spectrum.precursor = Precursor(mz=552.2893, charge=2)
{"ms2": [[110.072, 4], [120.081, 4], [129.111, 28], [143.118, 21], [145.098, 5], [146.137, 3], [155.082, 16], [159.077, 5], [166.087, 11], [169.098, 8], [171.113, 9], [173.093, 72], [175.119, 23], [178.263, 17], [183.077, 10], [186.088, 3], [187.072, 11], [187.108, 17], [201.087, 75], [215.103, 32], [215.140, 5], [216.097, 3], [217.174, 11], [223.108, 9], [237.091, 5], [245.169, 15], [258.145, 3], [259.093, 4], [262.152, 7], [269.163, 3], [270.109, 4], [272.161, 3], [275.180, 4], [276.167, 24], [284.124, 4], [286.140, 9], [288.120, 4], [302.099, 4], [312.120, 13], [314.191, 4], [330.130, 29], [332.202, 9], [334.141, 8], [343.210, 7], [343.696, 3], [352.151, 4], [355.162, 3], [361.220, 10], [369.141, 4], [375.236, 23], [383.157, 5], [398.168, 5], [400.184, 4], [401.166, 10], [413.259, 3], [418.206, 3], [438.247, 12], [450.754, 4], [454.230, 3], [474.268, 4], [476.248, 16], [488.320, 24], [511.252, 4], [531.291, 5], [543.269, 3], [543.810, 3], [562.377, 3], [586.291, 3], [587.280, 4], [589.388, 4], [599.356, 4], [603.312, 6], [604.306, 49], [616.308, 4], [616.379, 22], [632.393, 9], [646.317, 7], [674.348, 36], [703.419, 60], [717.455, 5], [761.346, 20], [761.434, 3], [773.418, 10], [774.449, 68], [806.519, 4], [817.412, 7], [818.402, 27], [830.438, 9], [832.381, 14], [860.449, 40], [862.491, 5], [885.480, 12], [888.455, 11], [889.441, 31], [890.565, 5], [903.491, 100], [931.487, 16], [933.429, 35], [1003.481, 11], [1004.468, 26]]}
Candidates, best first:
  AEEASQLVTR, probability 99%
Modifications: none
Matched intensity: 39%
Backbone bonds with an ion: 8 of 9
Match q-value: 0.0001
From protein: Methyl-accepting chemotaxis protein (mcpAch, Q2KCT6)
Residues: 401-410
Measured neutral mass: 1102.564 Da
Stretches of unproven order: A1-E2
Matched peaks: {"175.119": "y1", "276.167": "y2", "375.236": "y3", "488.320": "y4", "616.379": "y5", "774.449": "y7", "903.491": "y8", "201.087": "b2", "330.130": "b3", "401.166": "b4", "599.356": "y5-NH3", "343.696": "y6-NH3++", "885.480": "y8-H2O", "183.077": "b2-H2O", "312.120": "b3-H2O", "383.157": "b4-H2O", "173.093": "a2", "159.077": "internal-AS", "216.097": "internal-SQ", "259.093": "internal-EE", "270.109": "internal-EAS-H2O", "288.120": "internal-EAS"}
Probably mixed in: AVTADDLQDR [z=2] - b2 171.113, b3 272.161, y3 418.206, y4 531.291, y5 646.317, y6 761.346, y7 832.381, y8 933.429

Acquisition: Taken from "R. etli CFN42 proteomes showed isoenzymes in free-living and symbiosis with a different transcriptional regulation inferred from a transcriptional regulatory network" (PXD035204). The sample comes from Rhizobium etli CFN 42. Sample conditions: strain: CFN42; material: free-living cells; setting: free-living culture; time: 6 h growth; medium: minimal medium with ammonium chloride and succinate. Cleaved with trypsin. Instrument: LTQ; fragmentation: HCD.